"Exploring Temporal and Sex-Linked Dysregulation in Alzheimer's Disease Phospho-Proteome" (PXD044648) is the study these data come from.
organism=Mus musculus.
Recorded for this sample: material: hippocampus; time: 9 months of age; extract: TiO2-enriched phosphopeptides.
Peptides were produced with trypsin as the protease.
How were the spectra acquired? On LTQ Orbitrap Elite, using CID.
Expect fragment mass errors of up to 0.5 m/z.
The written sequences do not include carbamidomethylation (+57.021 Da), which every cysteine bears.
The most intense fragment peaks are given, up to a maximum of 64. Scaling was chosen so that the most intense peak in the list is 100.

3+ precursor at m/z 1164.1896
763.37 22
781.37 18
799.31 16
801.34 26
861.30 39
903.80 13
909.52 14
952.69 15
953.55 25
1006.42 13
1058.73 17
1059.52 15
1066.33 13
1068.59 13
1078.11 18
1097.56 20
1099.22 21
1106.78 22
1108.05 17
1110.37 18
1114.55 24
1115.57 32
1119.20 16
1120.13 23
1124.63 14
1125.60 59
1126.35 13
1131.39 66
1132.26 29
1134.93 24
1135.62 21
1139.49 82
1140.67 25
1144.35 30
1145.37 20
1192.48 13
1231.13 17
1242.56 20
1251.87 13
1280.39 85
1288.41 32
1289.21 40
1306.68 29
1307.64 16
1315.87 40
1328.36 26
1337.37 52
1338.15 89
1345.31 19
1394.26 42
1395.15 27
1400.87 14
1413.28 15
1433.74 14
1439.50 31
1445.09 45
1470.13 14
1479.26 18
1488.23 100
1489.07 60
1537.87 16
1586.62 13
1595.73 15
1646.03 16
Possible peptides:
* TVTDVSTIDGNAAELVSGRPLSDTTEPS(+79.97)S(+79.97)PEGK	0.60
* TVTDVSTIDGNAAELVSGRPLSDT(+79.97)TEPSS(+79.97)PEGK	0.10
* TVTDVSTIDGNAAELVSGRPLSDTT(+79.97)EPSS(+79.97)PEGK	0.10
* TVTDVSTIDGNAAELVS(+79.97)GRPLSDTTEPSS(+79.97)PEGK	0.05
* anything else	0.15
The peaks do not settle the modification site.
Organism: Mus musculus
Assignments (best match): 861.30 y7, 1192.48 y10, 909.52 y16²⁺, 1280.39 y24²⁺, 1337.37 y25²⁺, 1445.09 y27²⁺, 1488.23 y28²⁺, 1537.87 y29²⁺, 1646.03 y31²⁺, 1315.87 b26²⁺, 763.37 y7-H3PO4, 1231.13 y24-H3PO4²⁺, 1345.31 y26-H3PO4²⁺, 1394.26 y26²⁺ or y12, 1131.39 parent-H3PO4³⁺